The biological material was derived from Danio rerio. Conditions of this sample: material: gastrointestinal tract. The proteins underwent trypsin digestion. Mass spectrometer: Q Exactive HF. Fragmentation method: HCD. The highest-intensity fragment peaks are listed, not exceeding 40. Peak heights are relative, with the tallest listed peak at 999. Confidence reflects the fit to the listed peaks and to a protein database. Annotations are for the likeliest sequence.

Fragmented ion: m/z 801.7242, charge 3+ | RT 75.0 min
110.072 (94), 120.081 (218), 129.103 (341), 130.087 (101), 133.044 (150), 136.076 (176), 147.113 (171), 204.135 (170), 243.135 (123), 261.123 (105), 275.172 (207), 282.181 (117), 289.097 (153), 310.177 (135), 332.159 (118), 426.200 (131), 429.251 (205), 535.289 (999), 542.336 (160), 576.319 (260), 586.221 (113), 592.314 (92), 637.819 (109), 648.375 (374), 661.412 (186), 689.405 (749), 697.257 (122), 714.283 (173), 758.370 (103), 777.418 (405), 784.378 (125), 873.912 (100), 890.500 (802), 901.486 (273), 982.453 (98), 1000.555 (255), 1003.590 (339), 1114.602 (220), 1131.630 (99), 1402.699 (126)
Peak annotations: a2 129.103, F immonium 120.081, Y immonium 136.076, y1 147.113, C(cam) immonium 133.044, y2 310.177, y1-NH3 130.087, b16++ 873.912, b18-NH3++ 982.453, H immonium 110.072
Proposed sequence: GVDAC[Carbamidomethyl]H[Carbamidomethyl]LLAPHNADFAFSLYK
Chance of being right: 10%
Alternatives: GVDAC[Carbamidomethyl]HLLAPH[Carbamidomethyl]NADFAFSLYK (prob. 10%); GVDAC[Carbamidomethyl]HLLAPHNAD[Carbamidomethyl]FAFSLYK (prob. 5%); GVD[Carbamidomethyl]AC[Carbamidomethyl]HLLAPHNADFAFSLYK (prob. 5%)
Neutral mass: 2402.151 Da